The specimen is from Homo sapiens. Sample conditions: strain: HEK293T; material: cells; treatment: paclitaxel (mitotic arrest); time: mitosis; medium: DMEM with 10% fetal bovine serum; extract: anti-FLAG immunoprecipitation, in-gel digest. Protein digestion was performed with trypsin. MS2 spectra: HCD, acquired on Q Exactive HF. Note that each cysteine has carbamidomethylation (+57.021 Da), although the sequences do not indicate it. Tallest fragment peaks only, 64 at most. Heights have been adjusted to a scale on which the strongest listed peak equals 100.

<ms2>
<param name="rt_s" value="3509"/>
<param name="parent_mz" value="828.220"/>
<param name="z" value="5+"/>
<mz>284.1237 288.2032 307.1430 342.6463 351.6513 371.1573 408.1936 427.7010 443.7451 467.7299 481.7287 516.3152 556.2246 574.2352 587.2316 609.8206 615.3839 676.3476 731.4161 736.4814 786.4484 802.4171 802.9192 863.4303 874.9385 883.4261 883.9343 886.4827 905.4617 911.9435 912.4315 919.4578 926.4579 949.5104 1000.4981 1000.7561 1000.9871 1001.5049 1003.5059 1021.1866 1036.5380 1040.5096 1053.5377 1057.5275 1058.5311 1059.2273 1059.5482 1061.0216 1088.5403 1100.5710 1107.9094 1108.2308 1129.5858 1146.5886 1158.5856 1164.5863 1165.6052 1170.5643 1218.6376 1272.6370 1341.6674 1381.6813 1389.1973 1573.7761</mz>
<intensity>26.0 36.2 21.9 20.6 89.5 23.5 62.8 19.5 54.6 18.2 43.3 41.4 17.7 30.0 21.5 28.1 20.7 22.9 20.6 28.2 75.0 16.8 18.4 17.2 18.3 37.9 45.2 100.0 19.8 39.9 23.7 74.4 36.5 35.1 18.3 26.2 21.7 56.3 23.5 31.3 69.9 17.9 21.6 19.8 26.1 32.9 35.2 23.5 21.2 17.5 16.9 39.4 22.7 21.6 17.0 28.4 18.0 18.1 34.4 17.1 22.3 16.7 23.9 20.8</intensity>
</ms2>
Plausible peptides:
  HPDSHQLFIGNLPHEVDKSELK[+42.0106]DFFQSYGNVVELR (speculative)
  HPDSHQLFIGNLPHEVDK[+42.0106]SELKDFFQSYGNVVELR (speculative)
Too few site-determining ions to place the modification firmly.
Ion assignments for the leading candidate: y2 288.2032 | b6-H2O++ 342.6463 | b6++ 351.6513 | b7++ 408.1936 | b8++ 481.7287 | y4 516.3152 | b5-H2O 556.2246 | b5 574.2352 | y5 615.3839 | y7 786.4484 | y14-H2O++ 863.4303 | y8 949.5104 | y9 1036.5380 | b9-H2O 1057.5275 | b9-H2O iso1 1058.5311 | y28+++ 1108.2308 | y10-H2O 1146.5886 | y19++ 1158.5856 | y21++ 1272.6370 | b12-H2O 1341.6674 | y13 1573.7761